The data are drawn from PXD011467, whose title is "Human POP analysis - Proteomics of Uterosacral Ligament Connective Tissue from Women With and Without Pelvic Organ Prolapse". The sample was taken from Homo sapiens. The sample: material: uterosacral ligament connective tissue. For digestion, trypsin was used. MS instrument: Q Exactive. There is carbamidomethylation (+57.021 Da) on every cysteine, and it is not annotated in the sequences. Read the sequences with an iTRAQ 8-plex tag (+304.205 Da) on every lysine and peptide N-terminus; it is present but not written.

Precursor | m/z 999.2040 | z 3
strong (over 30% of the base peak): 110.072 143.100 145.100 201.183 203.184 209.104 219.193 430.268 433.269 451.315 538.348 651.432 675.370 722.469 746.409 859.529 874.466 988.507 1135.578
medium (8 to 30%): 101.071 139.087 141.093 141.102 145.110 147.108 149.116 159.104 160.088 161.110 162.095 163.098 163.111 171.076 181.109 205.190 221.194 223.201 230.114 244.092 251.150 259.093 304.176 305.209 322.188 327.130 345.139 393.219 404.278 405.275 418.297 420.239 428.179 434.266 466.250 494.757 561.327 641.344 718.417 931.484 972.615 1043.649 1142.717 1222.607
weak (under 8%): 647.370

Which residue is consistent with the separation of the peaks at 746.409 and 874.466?
The gap equals 128.057 and corresponds to glutamine (Q), which has a residue mass of 128.059.

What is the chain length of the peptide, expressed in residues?
Length: 23 residues.

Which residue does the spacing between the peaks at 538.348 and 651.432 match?
Difference 113.084, in line with leucine or isoleucine (L/I) (residue mass 113.084).

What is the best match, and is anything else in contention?
  QQNAQGGFSSTQDTVVALHALSK, 99%

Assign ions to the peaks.
101.071,immonium Q
110.072,immonium H
181.109,int(HA-CO)
209.104,int(HA)
230.114,int(TQ)
244.092,int(QD)
251.150,int(LH)
305.209,cleaved tag
322.188,int(ALH)
327.130,int(TQD-H2O)
345.139,int(TQD)
405.275,a1+
430.268,y5++
433.269,b1+
451.315,y1+
538.348,y2+
561.327,b2+
647.370,a3+
651.432,y3+
675.370,b3+
718.417,a4+
722.469,y4+
746.409,b4+
859.529,y5+
874.466,b5+
931.484,b6+
972.615,y6+
988.507,b7+
1043.649,y7+
1135.578,b8+
1142.717,y8+
1222.607,b9+

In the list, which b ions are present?
b1, b2, b3, b4, b5, b6, b7, b8 and b9.

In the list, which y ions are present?
y1, y2, y3, y4, y5, y6, y7 and y8.

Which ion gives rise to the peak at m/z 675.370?
Ion: b3+. m/z: 675.370. Corresponds to the first 3 residues (QQN), charge 1+.